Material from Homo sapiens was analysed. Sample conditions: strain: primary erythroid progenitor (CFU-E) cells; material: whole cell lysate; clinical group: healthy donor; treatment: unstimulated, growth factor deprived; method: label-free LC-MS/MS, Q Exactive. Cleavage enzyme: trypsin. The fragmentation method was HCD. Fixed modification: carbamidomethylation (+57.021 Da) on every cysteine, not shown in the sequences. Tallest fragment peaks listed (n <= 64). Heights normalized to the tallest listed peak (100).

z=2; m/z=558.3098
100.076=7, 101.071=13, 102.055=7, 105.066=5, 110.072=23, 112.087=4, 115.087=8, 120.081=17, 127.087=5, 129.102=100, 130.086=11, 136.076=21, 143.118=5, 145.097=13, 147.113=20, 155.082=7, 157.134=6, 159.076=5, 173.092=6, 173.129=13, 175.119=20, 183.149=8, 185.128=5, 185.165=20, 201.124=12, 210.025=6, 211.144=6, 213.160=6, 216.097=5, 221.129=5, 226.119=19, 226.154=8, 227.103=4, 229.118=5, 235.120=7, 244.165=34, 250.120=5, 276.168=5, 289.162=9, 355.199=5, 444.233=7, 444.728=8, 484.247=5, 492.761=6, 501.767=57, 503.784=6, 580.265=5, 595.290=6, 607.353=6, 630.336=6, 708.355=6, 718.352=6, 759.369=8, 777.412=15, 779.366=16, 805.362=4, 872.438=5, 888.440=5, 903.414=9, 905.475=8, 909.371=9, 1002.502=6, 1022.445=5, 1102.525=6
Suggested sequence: LPQFKEEPK (almost certain, 99%)
Modifications: none | Calculated monoisotopic mass: 1114.6023 Da | Matched intensity: 48% | Bond coverage: 5 of 8 | Organism: Homo sapiens
What each peak is:
Imm-Q	101.071
Imm-E	102.055
Imm-F	120.081
y1-H2O	129.102
y1-NH3	130.086
y1	147.113
a2	183.149
b2	211.144
y2-H2O	226.154
y2	244.165
y3-H2O	355.199
y7-H2O++	444.233
y7-NH3++	444.728
y8-H2O++	492.761
y8++	501.767
int PQFKEE	759.369
y6	777.412
y7-NH3	888.440
y7	905.475